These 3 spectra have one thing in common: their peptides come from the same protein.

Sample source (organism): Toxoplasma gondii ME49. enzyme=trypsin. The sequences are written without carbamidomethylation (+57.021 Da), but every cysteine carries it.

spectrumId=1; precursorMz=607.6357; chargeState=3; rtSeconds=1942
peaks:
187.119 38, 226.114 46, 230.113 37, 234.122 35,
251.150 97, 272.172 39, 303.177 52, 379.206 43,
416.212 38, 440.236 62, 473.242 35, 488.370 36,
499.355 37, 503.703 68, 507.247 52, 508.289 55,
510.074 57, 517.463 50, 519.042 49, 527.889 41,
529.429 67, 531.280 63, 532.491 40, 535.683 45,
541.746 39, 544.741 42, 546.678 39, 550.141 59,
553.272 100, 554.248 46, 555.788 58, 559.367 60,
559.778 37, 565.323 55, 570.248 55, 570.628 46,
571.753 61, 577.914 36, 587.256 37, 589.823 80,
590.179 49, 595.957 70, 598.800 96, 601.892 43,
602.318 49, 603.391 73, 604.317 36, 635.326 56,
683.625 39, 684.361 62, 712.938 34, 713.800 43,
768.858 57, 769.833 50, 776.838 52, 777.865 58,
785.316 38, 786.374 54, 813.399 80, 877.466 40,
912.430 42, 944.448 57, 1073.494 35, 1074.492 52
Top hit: LHQQQLEMEMLHQR
Certainty: very high, 99%
Fragment ions:
y2: 303.18
y3: 440.24
y5: 684.36
y6: 813.40
y7: 944.45
y8: 1073.49
b2: 251.15
b3: 379.21
b5: 635.33
b7: 877.47

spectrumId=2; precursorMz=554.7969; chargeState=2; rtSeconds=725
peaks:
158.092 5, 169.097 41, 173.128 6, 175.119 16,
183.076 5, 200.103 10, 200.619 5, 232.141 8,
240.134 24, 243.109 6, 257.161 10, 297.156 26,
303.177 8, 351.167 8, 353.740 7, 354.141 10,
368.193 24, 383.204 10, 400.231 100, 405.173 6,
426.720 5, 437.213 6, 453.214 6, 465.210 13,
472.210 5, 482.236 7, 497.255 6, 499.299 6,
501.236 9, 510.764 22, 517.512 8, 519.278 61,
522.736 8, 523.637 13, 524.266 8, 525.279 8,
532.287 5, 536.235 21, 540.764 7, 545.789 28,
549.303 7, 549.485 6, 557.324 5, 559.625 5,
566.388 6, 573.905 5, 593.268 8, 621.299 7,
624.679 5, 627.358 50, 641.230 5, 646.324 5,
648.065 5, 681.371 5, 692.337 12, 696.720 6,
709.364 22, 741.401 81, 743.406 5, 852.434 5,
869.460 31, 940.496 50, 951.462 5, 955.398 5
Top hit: APAQNAGVPAGR
Certainty: very high, 99%
Fragment ions:
y1: 175.12
y2: 232.14
y3: 303.18
y4: 400.23
y5: 499.30
y7: 627.36
y8: 741.40
y9: 869.46
y10: 940.50
y11 2+: 519.28
b2: 169.10
b3: 240.13
b4: 368.19
b5: 482.24
b8: 709.36
y1-NH3: 158.09
y4-NH3: 383.20
y9-NH3: 852.43
y9-NH3 2+: 426.72
y11-NH3 2+: 510.76
b4-NH3: 351.17
b5-NH3: 465.21
b7-NH3: 593.27
b8-NH3: 692.34
a8: 681.37
p-H2O 2+: 545.79
AQ internal: 200.10
QN internal: 243.11
PAQ internal: 297.16

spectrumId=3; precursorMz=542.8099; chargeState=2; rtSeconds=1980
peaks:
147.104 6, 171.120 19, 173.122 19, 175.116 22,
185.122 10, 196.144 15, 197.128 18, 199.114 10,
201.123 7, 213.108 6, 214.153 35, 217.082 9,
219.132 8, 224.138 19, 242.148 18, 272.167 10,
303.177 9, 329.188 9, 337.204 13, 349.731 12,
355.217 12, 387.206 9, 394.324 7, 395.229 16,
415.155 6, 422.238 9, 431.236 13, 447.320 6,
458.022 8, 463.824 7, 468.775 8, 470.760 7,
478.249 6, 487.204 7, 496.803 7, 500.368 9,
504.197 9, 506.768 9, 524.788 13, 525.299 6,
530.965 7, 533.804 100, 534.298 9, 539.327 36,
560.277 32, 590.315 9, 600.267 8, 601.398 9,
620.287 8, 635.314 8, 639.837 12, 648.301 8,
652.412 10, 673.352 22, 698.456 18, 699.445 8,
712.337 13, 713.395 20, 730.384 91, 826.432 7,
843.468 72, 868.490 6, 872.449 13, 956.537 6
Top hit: QLLGLEQQR
Certainty: very high, 99%
Fragment ions:
y1: 175.12
y2: 303.18
y3: 431.24
y4: 560.28
y5: 673.35
y6: 730.38
y7: 843.47
y7 2+: 422.24
y8: 956.54
b2: 242.15
y7-NH3: 826.43
b2-H2O: 224.14
b4-NH3: 395.23
a2: 214.15
p-H2O 2+: 533.80
p-NH3 2+: 534.30

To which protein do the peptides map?
GYF domain-containing protein (TGME49_298610, A0A125YK80).